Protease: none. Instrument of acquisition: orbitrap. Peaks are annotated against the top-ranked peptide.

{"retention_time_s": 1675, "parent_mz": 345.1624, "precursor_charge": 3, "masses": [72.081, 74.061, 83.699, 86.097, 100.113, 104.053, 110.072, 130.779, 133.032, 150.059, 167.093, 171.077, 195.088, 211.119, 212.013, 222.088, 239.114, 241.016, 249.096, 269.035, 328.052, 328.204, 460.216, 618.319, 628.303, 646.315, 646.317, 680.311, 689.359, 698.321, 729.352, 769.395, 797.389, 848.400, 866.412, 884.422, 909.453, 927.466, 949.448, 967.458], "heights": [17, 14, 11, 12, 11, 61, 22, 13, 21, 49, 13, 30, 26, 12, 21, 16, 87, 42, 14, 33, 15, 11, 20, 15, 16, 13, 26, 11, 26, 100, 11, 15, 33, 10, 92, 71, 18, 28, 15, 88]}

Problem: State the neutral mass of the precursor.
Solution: It is 1032.465 Da, since (m/z − 1.00728) × 3 gives that value.

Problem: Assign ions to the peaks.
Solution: imm(V) 72.081 | a(1)+ 74.061 | imm(M) 104.053 | imm(H) 110.072 | y(1)+ 150.059 | a(2)+ 211.119 | b(2)+ 239.114 | internal-STDR 460.216 | b(6)-H2O+ 680.311 | b(6)+ 698.321 | a(7)+ 769.395 | b(7)+ 797.389 | b(8)-H2O+ 866.412 | b(8)+ 884.422

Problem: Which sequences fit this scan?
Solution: THSTDRVSM
Confidence in the match: 0.99

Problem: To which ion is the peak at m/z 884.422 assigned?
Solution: m/z 884.422, ion b(8)+, the first 8 residues (THSTDRVS), charge 1+.